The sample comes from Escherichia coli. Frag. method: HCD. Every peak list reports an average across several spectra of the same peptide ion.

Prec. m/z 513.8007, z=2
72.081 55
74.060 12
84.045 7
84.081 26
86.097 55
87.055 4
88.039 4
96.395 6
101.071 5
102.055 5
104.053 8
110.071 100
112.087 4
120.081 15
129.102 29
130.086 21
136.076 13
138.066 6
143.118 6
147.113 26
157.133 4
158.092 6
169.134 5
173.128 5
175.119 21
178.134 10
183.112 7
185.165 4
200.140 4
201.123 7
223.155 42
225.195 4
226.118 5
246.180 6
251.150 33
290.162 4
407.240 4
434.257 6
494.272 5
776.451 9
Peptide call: HLGVSVSTVK (99%)
Modifications: none
Chemical formula: C45H79N13O14
Share of listed intensity explained: 76%
Ions assigned:
72.081 55 imm(V)
74.060 12 imm(T)
84.045 7 ?
84.081 26 imm(K-NH3)
86.097 55 imm(L/I)
87.055 4 ?
88.039 4 ?
96.395 6 ?
101.071 5 ?
102.055 5 ?
104.053 8 ?
110.071 100 imm(H)
112.087 4 ?
120.081 15 ?
129.102 29 y(1)-H2O
130.086 21 y(1)-NH3
136.076 13 ?
138.066 6 ?
143.118 6 ?
147.113 26 y(1)
157.133 4 ?
158.092 6 ?
169.134 5 ?
173.128 5 internal TV-CO
175.119 21 ?
178.134 10 ?
183.112 7 internal TV-H2O
185.165 4 ?
200.140 4 ?
201.123 7 internal TV
223.155 42 a(2)
225.195 4 ?
226.118 5 ?
246.180 6 y(2)
251.150 33 b(2)
290.162 4 b(3)-H2O
407.240 4 b(4)
434.257 6 y(4)
494.272 5 b(5)
776.451 9 y(8)